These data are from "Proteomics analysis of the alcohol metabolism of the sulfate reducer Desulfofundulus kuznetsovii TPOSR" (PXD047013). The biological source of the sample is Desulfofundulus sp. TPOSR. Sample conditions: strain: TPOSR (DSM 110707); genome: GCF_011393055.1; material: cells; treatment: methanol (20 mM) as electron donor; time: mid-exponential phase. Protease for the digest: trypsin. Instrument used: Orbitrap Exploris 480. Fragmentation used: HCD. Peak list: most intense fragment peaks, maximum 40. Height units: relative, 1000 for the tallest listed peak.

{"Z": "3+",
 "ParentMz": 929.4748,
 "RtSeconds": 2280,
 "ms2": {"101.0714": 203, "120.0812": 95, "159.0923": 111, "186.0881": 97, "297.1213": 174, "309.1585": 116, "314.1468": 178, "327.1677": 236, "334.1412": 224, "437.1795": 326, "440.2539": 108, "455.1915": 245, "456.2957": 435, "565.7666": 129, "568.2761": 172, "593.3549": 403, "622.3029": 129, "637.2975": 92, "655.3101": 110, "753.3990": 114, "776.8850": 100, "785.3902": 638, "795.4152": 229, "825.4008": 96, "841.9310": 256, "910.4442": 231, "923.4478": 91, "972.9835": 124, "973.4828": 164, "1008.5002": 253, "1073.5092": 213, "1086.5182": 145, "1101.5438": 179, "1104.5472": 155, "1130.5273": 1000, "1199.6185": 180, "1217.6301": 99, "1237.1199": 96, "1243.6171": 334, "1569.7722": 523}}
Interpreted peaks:
  456.2957 y4
  593.3549 y5 +H
  795.4152 y7 +SD
  910.4442 y8 +D
  1073.5092 y9 +Y
  1130.5273 y10 +G
  565.7666 y10²⁺
  1243.6171 y11 +I
  622.3029 y11²⁺
  1569.7722 y14 +PTQ
  785.3902 y14²⁺
  841.9310 y15²⁺ +L
  972.9835 y17²⁺ +FD
  1008.5002 y18²⁺ +A
  1101.5438 y20²⁺ +SV
  1237.1199 y23²⁺ +TGL
  186.0881 b2 +QG
  314.1468 b3 +Q
  1104.5472 b11
  1217.6301 b12 +L
  776.8850 y14-NH3²⁺
  297.1213 b3-NH3
  455.1915 b5-NH3
  568.2761 b6-NH3
  655.3101 b7-NH3
  753.3990 b8-H2O
  1086.5182 b11-H2O
  1199.6185 b12-H2O
  101.0714 a1
  309.1585 internal PTQ-H2O
  327.1677 internal PTQ
  334.1412 internal AFD
  437.1795 internal SDHP
  440.2539 internal LPTQ
  120.0812 imm. F
  973.4828 y17²⁺ M+1
Best match: QGQTGLSVAFDLPTQIGYDSDHPLAR (fairly confident, 90%)
Modifications: none
Formula: C122H188N34O41
Calculated mass: 2785.3671 Da
Mass error: +12.7 ppm
Observed mass: 2785.403 Da
Termini: one end was not made by the enzyme
Residues whose order the peaks leave open: Q1-G2, T4-L6, S7-V8, F10-D11, P13-Q15, S20-D21, P23-R26